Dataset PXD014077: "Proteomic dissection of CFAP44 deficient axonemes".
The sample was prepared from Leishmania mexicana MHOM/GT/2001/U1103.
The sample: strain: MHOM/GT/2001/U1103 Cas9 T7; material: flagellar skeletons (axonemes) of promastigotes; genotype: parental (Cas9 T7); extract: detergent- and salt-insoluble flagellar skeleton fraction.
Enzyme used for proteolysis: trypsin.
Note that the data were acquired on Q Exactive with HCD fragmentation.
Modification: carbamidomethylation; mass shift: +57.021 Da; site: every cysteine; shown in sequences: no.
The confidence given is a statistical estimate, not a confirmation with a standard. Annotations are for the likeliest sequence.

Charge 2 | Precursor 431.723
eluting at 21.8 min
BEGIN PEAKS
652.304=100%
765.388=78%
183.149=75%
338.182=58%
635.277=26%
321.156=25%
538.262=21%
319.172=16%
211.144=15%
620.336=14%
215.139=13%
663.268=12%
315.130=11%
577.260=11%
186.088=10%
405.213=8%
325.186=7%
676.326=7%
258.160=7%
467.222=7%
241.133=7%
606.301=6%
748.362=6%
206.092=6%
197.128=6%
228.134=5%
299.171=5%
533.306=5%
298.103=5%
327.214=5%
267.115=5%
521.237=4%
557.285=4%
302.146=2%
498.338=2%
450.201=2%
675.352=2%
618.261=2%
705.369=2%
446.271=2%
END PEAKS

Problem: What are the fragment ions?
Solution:
338.182 → y2 +YR
467.222 → y3 +E
538.262 → y4 +A
652.304 → y5 +N
765.388 → y6 +L
211.144 → b2 +PL
325.186 → b3 +N
321.156 → y2-NH3
450.201 → y3-NH3
521.237 → y4-NH3
635.277 → y5-NH3
748.362 → y6-NH3
183.149 → a2
186.088 → internal NA
228.134 → internal LN
299.171 → internal LNA
315.130 → internal NAE

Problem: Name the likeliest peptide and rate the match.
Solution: PLNAEYR (high, 99%)

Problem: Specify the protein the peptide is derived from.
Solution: Calpain catalytic domain-containing protein (LmxM_30_0440_1, E8NHG6), residues 167 to 173.

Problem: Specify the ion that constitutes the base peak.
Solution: Peak m/z 652.304 -> y5: the last 5 residues (NAEYR), charge 1+.